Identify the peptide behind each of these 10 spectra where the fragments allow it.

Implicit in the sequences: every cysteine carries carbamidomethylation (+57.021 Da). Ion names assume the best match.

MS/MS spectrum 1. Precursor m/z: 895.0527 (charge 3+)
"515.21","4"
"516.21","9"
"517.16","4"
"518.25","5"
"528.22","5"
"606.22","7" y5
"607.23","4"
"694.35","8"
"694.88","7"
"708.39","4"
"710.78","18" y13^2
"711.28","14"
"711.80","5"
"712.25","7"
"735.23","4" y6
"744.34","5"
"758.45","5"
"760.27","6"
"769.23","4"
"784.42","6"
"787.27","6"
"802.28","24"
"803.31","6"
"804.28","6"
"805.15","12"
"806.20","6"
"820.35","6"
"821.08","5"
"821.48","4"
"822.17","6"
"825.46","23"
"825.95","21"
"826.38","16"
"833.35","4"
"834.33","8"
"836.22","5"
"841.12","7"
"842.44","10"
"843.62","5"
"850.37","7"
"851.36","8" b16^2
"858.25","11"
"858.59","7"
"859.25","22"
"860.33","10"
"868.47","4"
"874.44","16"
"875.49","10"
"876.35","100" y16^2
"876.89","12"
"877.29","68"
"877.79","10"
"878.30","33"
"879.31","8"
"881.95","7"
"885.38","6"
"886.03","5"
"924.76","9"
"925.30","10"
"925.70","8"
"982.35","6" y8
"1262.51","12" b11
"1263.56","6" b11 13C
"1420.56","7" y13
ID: VYIHCSTAACVPGQGVSCEPSCSR picked at isotope +1
How sure: 0.80

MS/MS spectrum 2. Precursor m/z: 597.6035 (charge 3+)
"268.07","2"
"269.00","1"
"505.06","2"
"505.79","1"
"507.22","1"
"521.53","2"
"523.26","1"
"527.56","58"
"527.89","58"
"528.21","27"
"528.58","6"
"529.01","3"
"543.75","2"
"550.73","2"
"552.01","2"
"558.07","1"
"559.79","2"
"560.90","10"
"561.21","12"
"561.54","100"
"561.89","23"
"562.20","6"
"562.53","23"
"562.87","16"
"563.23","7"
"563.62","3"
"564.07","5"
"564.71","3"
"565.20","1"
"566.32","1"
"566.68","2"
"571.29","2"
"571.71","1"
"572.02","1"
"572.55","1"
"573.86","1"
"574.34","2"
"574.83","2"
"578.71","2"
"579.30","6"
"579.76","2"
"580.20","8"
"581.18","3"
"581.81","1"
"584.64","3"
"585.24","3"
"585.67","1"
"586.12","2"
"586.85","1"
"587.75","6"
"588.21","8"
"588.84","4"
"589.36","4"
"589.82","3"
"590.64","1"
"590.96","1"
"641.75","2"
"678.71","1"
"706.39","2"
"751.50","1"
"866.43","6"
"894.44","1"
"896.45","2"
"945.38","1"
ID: none found

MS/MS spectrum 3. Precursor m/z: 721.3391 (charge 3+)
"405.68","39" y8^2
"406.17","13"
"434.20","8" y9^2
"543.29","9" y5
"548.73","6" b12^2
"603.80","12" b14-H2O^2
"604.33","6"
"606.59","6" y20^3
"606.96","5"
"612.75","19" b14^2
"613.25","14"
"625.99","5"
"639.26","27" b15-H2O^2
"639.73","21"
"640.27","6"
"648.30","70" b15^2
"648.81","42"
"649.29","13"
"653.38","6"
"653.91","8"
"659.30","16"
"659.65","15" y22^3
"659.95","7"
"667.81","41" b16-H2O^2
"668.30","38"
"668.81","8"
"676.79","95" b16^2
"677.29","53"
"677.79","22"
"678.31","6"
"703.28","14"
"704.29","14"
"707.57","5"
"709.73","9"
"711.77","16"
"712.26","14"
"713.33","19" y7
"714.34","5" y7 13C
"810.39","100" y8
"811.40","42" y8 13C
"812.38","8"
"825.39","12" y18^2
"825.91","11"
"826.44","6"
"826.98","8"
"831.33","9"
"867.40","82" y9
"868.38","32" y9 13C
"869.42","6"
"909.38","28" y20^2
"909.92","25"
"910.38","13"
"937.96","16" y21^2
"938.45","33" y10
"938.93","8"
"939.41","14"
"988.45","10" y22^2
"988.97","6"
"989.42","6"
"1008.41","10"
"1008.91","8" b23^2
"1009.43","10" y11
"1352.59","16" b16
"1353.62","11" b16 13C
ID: GETGPAGRP(+15.99)GEAGAAGPP(+15.99)GPP(+15.99)GEK
How sure: 0.60

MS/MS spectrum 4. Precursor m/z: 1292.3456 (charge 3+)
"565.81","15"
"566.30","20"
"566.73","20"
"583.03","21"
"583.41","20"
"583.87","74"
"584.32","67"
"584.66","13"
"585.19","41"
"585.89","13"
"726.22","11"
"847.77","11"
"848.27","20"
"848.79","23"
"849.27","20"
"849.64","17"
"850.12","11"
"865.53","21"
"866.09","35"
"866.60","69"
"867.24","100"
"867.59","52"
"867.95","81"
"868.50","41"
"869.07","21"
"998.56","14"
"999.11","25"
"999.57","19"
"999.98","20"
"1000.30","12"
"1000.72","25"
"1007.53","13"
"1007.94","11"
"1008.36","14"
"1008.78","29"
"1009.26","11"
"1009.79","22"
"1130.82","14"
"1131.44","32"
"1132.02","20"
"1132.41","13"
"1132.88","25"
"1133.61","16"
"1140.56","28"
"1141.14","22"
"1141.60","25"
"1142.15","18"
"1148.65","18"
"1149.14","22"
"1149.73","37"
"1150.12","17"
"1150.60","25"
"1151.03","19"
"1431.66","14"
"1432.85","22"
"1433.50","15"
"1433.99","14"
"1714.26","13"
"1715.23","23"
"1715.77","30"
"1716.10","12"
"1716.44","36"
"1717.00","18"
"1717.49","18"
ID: unidentified

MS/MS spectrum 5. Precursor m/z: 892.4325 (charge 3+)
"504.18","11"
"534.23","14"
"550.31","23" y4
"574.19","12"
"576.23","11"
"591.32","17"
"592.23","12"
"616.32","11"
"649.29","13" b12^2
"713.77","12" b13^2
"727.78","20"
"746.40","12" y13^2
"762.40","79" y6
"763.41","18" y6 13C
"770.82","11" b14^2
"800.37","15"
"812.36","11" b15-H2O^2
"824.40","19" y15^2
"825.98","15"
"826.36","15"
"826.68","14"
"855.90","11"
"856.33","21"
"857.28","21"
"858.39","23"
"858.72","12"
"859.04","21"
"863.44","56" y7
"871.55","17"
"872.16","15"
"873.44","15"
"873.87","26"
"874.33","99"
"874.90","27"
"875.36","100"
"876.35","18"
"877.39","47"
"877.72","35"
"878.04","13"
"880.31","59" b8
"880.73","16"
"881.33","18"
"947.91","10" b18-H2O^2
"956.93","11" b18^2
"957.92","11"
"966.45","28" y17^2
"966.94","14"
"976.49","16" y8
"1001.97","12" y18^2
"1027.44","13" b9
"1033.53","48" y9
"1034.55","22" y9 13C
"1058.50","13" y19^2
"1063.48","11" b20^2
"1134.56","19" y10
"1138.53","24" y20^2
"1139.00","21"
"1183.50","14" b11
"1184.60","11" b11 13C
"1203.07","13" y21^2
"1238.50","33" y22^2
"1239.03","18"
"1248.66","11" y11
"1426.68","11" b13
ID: TPAECLAHFGVNENTGLTPDQFKK picked at isotope +1
How sure: 0.99
Mods: only the fixed ones | Molecular formula: C117H180N32O38S | Stretches of unproven order: T1-P2, G10-V11, P19-D20, Q21-K24

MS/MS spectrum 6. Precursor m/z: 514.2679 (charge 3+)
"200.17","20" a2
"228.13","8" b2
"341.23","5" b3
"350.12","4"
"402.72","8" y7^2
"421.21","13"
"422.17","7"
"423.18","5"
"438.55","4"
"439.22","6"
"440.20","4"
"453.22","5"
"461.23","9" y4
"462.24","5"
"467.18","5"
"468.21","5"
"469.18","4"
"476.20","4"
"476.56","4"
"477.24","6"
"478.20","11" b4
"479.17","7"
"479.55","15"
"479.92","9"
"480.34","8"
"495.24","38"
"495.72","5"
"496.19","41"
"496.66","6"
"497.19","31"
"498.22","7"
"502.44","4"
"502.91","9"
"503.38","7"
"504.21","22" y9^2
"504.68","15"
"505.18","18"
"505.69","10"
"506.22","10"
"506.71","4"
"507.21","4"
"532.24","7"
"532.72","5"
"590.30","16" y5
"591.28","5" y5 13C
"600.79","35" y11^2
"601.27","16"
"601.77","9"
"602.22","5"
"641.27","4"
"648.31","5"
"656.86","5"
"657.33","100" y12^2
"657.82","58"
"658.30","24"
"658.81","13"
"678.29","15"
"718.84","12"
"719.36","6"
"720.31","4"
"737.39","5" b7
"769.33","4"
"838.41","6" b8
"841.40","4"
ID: NIIHGSDTLEN(+0.98)AKK
How sure: 0.95
Mods: deamidation on N11 | Molecular formula: C65H109N19O24 | Precursor mass error: -4.8 ppm | Stretches of unproven order: N1-I2, S6-D7, N11-K14

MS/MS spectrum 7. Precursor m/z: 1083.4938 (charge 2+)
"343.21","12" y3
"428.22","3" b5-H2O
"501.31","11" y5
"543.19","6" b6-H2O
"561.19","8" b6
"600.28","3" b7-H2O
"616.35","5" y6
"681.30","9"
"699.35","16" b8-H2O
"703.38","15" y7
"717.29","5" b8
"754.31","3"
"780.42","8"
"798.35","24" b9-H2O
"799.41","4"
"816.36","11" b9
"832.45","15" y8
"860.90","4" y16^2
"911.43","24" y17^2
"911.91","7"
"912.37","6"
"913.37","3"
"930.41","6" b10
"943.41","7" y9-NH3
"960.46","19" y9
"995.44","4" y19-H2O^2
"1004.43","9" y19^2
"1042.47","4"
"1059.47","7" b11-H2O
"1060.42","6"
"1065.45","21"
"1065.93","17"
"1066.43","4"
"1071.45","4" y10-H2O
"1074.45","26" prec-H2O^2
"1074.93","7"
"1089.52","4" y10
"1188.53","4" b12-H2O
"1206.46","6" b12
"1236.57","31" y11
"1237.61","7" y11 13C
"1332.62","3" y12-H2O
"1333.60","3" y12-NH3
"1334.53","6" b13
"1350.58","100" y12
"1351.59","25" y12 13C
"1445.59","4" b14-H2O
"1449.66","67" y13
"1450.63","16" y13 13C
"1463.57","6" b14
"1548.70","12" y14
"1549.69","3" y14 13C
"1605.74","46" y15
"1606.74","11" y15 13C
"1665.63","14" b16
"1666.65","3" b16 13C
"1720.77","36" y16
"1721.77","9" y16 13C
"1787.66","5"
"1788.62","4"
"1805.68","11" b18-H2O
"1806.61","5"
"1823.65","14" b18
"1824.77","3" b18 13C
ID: GTGETN(+0.98)GVVNFEQESDSAPVK
How sure: 0.98
Mods: deamidation on N6 | Molecular formula: C90H140N24O38 | Precursor mass error: -1.4 ppm | Stretches of unproven order: G1-T2, G3-E4, S17-A18, P19-K21

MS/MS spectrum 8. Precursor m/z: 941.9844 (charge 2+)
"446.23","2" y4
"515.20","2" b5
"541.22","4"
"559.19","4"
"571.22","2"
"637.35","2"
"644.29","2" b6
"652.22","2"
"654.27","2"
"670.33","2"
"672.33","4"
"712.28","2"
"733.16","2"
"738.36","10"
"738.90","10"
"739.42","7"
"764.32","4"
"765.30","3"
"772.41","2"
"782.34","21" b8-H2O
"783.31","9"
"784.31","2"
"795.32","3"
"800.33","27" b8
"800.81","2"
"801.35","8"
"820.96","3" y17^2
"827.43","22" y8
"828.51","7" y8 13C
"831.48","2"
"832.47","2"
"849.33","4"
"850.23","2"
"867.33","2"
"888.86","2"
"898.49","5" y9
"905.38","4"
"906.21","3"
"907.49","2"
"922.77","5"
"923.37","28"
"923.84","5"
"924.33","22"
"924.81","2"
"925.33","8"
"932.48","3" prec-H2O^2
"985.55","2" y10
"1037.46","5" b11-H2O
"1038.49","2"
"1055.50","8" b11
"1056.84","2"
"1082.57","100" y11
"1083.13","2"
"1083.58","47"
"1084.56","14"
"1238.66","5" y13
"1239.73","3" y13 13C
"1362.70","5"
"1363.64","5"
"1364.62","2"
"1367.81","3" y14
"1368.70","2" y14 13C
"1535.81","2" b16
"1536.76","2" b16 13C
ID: LQGTDEGVPSAPGQVVATR picked at isotope +1
How sure: 0.99
Mods: none | Molecular formula: C79H132N24O29 | Stretches of unproven order: L1-Q2, G3-D5, G7-V8, P12-V15, A17-R19

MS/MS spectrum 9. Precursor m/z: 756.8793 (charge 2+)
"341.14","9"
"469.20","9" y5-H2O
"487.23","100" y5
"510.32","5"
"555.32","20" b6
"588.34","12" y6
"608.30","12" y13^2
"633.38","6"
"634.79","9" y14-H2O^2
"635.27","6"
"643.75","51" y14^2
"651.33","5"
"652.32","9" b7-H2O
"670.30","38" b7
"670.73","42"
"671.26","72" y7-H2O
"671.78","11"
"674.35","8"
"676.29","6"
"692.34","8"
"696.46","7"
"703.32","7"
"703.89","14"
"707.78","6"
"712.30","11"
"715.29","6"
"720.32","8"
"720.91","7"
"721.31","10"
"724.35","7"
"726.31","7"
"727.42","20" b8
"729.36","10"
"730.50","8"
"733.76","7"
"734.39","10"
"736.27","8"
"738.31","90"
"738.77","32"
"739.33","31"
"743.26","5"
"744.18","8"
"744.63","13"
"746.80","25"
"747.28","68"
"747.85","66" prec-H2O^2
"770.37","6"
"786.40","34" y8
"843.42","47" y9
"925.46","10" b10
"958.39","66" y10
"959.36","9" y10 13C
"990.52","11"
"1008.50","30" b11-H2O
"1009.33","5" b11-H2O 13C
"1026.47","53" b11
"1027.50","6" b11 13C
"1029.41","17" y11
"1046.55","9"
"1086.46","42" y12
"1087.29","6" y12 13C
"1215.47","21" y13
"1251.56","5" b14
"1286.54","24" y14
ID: IIAEGAN(+0.98)GPTTPGADK
How sure: 0.99
Mods: deamidation on N7 | Molecular formula: C64H105N17O25 | Precursor mass error: -1.8 ppm | Stretches of unproven order: P9-T10, P12-A14, D15-K16

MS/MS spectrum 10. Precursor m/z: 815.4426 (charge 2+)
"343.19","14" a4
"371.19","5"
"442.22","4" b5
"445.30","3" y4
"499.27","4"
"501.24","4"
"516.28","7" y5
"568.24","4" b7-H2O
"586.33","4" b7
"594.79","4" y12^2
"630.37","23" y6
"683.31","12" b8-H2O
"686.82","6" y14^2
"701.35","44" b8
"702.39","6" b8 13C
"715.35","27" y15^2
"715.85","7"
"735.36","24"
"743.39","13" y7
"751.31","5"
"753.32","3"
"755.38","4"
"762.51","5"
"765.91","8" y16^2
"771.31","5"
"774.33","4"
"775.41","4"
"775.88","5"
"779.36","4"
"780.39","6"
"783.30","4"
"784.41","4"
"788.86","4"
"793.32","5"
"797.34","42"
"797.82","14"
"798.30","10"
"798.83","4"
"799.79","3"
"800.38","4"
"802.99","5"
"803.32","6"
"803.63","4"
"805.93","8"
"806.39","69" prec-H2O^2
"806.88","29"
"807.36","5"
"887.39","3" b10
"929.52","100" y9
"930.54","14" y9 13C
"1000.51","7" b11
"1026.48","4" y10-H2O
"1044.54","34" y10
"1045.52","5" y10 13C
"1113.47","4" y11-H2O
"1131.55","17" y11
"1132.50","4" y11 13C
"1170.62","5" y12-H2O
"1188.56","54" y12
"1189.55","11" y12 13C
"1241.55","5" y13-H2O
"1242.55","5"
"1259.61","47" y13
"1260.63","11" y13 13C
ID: VTGIAGSN(+0.98)GELNAGLKK
How sure: 0.99
Mods: deamidation on N8 | Molecular formula: C69H120N20O25 | Precursor mass error: -1.7 ppm | Stretches of unproven order: G9-E10, G14-K17

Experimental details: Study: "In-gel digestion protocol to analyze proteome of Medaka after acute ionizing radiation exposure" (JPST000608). Adult wild-type Medaka were either sham-exposed or acutely exposed to 0.5 Gy of caesium-137 gamma radiation, then dissected 24 h later into carcasses, organs and intestines. Tissue proteomes were compared by SDS-PAGE lane fractionation, in-gel tryptic digestion and LC-MS/MS to find radiation-responsive proteins. The proteins underwent trypsin digestion. Fragment masses are of low resolution, good to about 0.5 m/z.